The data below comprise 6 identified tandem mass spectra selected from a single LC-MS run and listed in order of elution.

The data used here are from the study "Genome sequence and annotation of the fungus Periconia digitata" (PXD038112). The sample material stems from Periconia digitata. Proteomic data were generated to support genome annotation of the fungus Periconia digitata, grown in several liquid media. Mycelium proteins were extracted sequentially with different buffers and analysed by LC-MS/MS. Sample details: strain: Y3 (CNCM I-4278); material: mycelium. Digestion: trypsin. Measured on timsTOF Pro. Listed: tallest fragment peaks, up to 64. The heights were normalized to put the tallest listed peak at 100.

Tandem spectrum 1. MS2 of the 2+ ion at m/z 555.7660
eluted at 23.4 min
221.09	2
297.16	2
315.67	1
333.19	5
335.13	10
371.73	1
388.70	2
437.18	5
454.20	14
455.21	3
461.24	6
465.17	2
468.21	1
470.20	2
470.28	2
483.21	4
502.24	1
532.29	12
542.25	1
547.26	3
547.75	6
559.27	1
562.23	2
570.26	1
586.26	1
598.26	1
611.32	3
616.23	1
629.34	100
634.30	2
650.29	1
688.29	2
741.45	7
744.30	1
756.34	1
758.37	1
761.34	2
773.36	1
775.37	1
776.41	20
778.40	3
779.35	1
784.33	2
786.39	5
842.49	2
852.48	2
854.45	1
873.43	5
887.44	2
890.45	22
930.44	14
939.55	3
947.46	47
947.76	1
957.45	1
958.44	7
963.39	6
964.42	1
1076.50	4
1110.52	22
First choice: YGNFPAQWK 0.99
Formula: C54H71N13O13
Calculated mass: 1109.5294 Da
Source protein: Flavodoxin-like domain-containing protein (PDIGIT_LOCUS4620, A0A9W4U8N4)
Residues: 110-118
Identified fragments:
221.09	2 <b2>
297.16	2 <unknown>
315.67	1 <unknown>
333.19	5 <y2>
335.13	10 <b3>
371.73	1 <unknown>
388.70	2 <y6(2+)>
437.18	5 <unknown>
454.20	14 <unknown>
455.21	3 <unknown>
461.24	6 <y3>
465.17	2 <b4-17>
468.21	1 <unknown>
470.20	2 <unknown>
470.28	2 <unknown>
483.21	4 <unknown>
502.24	1 <unknown>
532.29	12 <y4>
542.25	1 <unknown>
547.26	3 <parent-17(2+)>
547.75	6 <unknown>
559.27	1 <unknown>
562.23	2 <b5-17>
570.26	1 <unknown>
586.26	1 <unknown>
598.26	1 <unknown>
611.32	3 <unknown>
616.23	1 <unknown>
629.34	100 <y5>
634.30	2 <unknown>
650.29	1 <b6>
688.29	2 <unknown>
741.45	7 <unknown>
744.30	1 <unknown>
756.34	1 <unknown>
758.37	1 <unknown>
761.34	2 <unknown>
773.36	1 <unknown>
775.37	1 <unknown>
776.41	20 <y6>
778.40	3 <unknown>
779.35	1 <unknown>
784.33	2 <unknown>
786.39	5 <unknown>
842.49	2 <unknown>
852.48	2 <unknown>
854.45	1 <unknown>
873.43	5 <y7-17>
887.44	2 <unknown>
890.45	22 <y7>
930.44	14 <y8-17>
939.55	3 <unknown>
947.46	47 <y8>
947.76	1 <unknown>
957.45	1 <unknown>
958.44	7 <unknown>
963.39	6 <unknown>
964.42	1 <b8>
1076.50	4 <unknown>
1110.52	22 <parent>

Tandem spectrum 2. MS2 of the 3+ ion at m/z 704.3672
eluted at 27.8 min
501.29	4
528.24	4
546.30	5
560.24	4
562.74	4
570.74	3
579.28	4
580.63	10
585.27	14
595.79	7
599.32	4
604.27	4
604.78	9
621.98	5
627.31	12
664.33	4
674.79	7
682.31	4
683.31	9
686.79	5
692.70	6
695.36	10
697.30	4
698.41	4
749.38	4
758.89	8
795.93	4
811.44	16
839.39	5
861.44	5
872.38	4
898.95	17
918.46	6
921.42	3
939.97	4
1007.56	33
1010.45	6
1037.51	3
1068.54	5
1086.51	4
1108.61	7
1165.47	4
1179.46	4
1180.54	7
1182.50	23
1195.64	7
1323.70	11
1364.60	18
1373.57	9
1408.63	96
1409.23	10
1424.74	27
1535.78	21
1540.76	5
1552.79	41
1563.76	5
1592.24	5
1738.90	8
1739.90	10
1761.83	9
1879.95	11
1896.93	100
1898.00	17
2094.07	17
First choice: TITGWQTQSTPVLLSHGER 0.99
Formula: C92H147N27O30
Calculated mass: 2110.0807 Da
Source protein: 26S proteasome regulatory subunit RPN1 (PDIGIT_LOCUS15498, A0A9W4USK7)
Residues: 853-871
Identified fragments:
501.29	4 <unknown>
528.24	4 <unknown>
546.30	5 <y10-17(2+)>
560.24	4 <unknown>
562.74	4 <unknown>
570.74	3 <unknown>
579.28	4 <unknown>
580.63	10 <unknown>
585.27	14 <y5>
595.79	7 <unknown>
599.32	4 <unknown>
604.27	4 <unknown>
604.78	9 <unknown>
621.98	5 <unknown>
627.31	12 <unknown>
664.33	4 <unknown>
674.79	7 <unknown>
682.31	4 <unknown>
683.31	9 <unknown>
686.79	5 <unknown>
692.70	6 <unknown>
695.36	10 <unknown>
697.30	4 <unknown>
698.41	4 <unknown>
749.38	4 <unknown>
758.89	8 <unknown>
795.93	4 <unknown>
811.44	16 <y7>
839.39	5 <unknown>
861.44	5 <y15-17(2+)>
872.38	4 <unknown>
898.95	17 <unknown>
918.46	6 <unknown>
921.42	3 <unknown>
939.97	4 <y17-18(2+)>
1007.56	33 <y9>
1010.45	6 <unknown>
1037.51	3 <unknown>
1068.54	5 <unknown>
1086.51	4 <b10-18>
1108.61	7 <y10>
1165.47	4 <unknown>
1179.46	4 <unknown>
1180.54	7 <unknown>
1182.50	23 <unknown>
1195.64	7 <y11>
1323.70	11 <y12>
1364.60	18 <unknown>
1373.57	9 <unknown>
1408.63	96 <unknown>
1409.23	10 <unknown>
1424.74	27 <y13>
1535.78	21 <y14-17>
1540.76	5 <unknown>
1552.79	41 <y14>
1563.76	5 <unknown>
1592.24	5 <unknown>
1738.90	8 <y15>
1739.90	10 <y15 13C>
1761.83	9 <unknown>
1879.95	11 <y17-17>
1896.93	100 <y17>
1898.00	17 <unknown>
2094.07	17 <unknown>

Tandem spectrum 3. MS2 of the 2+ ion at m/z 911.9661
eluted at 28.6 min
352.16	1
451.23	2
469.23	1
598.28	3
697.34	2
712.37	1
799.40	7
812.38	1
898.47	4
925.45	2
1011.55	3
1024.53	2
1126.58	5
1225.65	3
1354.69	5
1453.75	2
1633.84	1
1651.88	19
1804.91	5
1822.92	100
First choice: GNPTVEVDLVSETGLHR 0.99
Formula: C77H127N23O28
Calculated mass: 1821.9221 Da
Source protein: Enolase (PDIGIT_LOCUS14994, A0A9W4XRQ3)
Residues: 16-32
Identified fragments:
352.16	1 <b4-18>
451.23	2 <b5-18>
469.23	1 <b5>
598.28	3 <b6>
697.34	2 <b7>
712.37	1 <y6>
799.40	7 <y7>
812.38	1 <b8>
898.47	4 <y8>
925.45	2 <b9>
1011.55	3 <y9>
1024.53	2 <b10>
1126.58	5 <y10>
1225.65	3 <y11>
1354.69	5 <y12>
1453.75	2 <y13>
1633.84	1 <y15-18>
1651.88	19 <unknown>
1804.91	5 <unknown>
1822.92	100 <parent>

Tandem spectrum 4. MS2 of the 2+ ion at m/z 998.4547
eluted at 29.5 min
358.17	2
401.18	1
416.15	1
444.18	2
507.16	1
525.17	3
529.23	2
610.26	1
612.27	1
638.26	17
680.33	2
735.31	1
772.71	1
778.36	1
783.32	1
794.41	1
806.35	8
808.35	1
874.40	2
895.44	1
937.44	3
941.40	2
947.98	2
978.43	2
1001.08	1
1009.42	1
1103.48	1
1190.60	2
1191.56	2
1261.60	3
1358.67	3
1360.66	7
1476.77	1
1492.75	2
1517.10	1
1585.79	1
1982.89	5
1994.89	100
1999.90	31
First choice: SYC(cam)GGLPAPEASDNPLGYK 0.90
Formula: C87H130N22O30S
Calculated mass: 1994.9044 Da
Source protein: Saccharopine dehydrogenase [NADP(+), L-glutamate-forming] (PDIGIT_LOCUS6905, A0A9W4UEG8)
Residues: 169-187
Identified fragments:
358.17	2 <unknown>
401.18	1 <unknown>
416.15	1 <unknown>
444.18	2 <unknown>
507.16	1 <b5-18>
525.17	3 <b5>
529.23	2 <unknown>
610.26	1 <a6>
612.27	1 <unknown>
638.26	17 <b6>
680.33	2 <unknown>
735.31	1 <b7>
772.71	1 <unknown>
778.36	1 <unknown>
783.32	1 <unknown>
794.41	1 <unknown>
806.35	8 <b8>
808.35	1 <unknown>
874.40	2 <unknown>
895.44	1 <unknown>
937.44	3 <unknown>
941.40	2 <unknown>
947.98	2 <unknown>
978.43	2 <unknown>
1001.08	1 <unknown>
1009.42	1 <unknown>
1103.48	1 <b11>
1190.60	2 <unknown>
1191.56	2 <unknown>
1261.60	3 <y12>
1358.67	3 <y13>
1360.66	7 <unknown>
1476.77	1 <unknown>
1492.75	2 <unknown>
1517.10	1 <unknown>
1585.79	1 <y16>
1982.89	5 <unknown>
1994.89	100 <unknown>
1999.90	31 <unknown>

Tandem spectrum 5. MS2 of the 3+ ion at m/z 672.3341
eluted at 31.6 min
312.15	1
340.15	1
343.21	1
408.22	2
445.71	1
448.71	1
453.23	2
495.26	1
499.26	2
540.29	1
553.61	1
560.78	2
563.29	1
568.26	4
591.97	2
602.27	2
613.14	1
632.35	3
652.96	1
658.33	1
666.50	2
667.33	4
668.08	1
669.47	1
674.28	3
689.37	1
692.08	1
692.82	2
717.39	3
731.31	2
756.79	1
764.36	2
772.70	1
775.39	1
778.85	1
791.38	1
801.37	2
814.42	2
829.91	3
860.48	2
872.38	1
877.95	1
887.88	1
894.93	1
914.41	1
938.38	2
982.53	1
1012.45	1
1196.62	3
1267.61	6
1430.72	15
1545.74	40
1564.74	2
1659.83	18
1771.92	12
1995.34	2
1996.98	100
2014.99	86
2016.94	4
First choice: QDLLDYAAQHDIPVTSTK 0.90
Formula: C88H139N23O31
Calculated mass: 2014.0007 Da
Source protein: Argininosuccinate synthase (PDIGIT_LOCUS4742, A0A9W4U9A5)
Residues: 157-174
Identified fragments:
312.15	1 <unknown>
340.15	1 <b3-17>
343.21	1 <unknown>
408.22	2 <unknown>
445.71	1 <unknown>
448.71	1 <unknown>
453.23	2 <b4-17>
495.26	1 <unknown>
499.26	2 <y9(2+)>
540.29	1 <unknown>
553.61	1 <unknown>
560.78	2 <unknown>
563.29	1 <y10(2+)>
568.26	4 <b5-17>
591.97	2 <unknown>
602.27	2 <unknown>
613.14	1 <unknown>
632.35	3 <y6>
652.96	1 <unknown>
658.33	1 <unknown>
666.50	2 <unknown>
667.33	4 <unknown>
668.08	1 <unknown>
669.47	1 <unknown>
674.28	3 <unknown>
689.37	1 <unknown>
692.08	1 <unknown>
692.82	2 <unknown>
717.39	3 <unknown>
731.31	2 <b6-17>
756.79	1 <unknown>
764.36	2 <y14-18(2+)>
772.70	1 <unknown>
775.39	1 <unknown>
778.85	1 <unknown>
791.38	1 <unknown>
801.37	2 <b7-18>
814.42	2 <unknown>
829.91	3 <y15(2+)>
860.48	2 <y8>
872.38	1 <unknown>
877.95	1 <y16-17(2+)>
887.88	1 <unknown>
894.93	1 <unknown>
914.41	1 <unknown>
938.38	2 <unknown>
982.53	1 <unknown>
1012.45	1 <unknown>
1196.62	3 <y11>
1267.61	6 <unknown>
1430.72	15 <y13>
1545.74	40 <y14>
1564.74	2 <unknown>
1659.83	18 <unknown>
1771.92	12 <y16>
1995.34	2 <unknown>
1996.98	100 <unknown>
2014.99	86 <parent>
2016.94	4 <unknown>

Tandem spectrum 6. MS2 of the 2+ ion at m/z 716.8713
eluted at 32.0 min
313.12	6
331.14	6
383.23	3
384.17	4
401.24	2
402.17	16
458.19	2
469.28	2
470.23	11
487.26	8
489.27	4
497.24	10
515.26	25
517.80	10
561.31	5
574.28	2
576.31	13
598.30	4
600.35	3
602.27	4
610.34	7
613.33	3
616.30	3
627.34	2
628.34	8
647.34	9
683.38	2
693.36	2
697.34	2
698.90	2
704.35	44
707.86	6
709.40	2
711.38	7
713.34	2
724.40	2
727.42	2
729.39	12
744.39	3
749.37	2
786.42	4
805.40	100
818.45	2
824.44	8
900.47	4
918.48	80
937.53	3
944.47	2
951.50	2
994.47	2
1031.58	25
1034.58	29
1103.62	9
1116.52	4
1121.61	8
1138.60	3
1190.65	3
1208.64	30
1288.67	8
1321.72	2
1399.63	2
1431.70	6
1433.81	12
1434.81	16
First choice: GSWALITGASDGIGK 0.99
Formula: C63H101N17O21
Calculated mass: 1431.7358 Da
Source protein: Very-long-chain 3-oxoacyl-CoA reductase (PDIGIT_LOCUS10686, A0A9W4UNP2)
Residues: 64-78
Identified fragments:
313.12	6 <b3-18>
331.14	6 <b3>
383.23	3 <unknown>
384.17	4 <b4-18>
401.24	2 <unknown>
402.17	16 <b4>
458.19	2 <unknown>
469.28	2 <unknown>
470.23	11 <unknown>
487.26	8 <a5>
489.27	4 <y5>
497.24	10 <b5-18>
515.26	25 <b5>
517.80	10 <unknown>
561.31	5 <unknown>
574.28	2 <unknown>
576.31	13 <y6>
598.30	4 <unknown>
600.35	3 <a6>
602.27	4 <unknown>
610.34	7 <b6-18>
613.33	3 <unknown>
616.30	3 <unknown>
627.34	2 <unknown>
628.34	8 <b6>
647.34	9 <y7>
683.38	2 <unknown>
693.36	2 <unknown>
697.34	2 <unknown>
698.90	2 <unknown>
704.35	44 <y8>
707.86	6 <parent-18(2+)>
709.40	2 <unknown>
711.38	7 <b7-18>
713.34	2 <unknown>
724.40	2 <unknown>
727.42	2 <unknown>
729.39	12 <b7>
744.39	3 <unknown>
749.37	2 <unknown>
786.42	4 <b8>
805.40	100 <y9>
818.45	2 <unknown>
824.44	8 <unknown>
900.47	4 <y10-18>
918.48	80 <y10>
937.53	3 <unknown>
944.47	2 <b10>
951.50	2 <unknown>
994.47	2 <unknown>
1031.58	25 <y11>
1034.58	29 <unknown>
1103.62	9 <unknown>
1116.52	4 <b12>
1121.61	8 <unknown>
1138.60	3 <unknown>
1190.65	3 <unknown>
1208.64	30 <unknown>
1288.67	8 <y13>
1321.72	2 <unknown>
1399.63	2 <unknown>
1431.70	6 <unknown>
1433.81	12 <unknown>
1434.81	16 <unknown>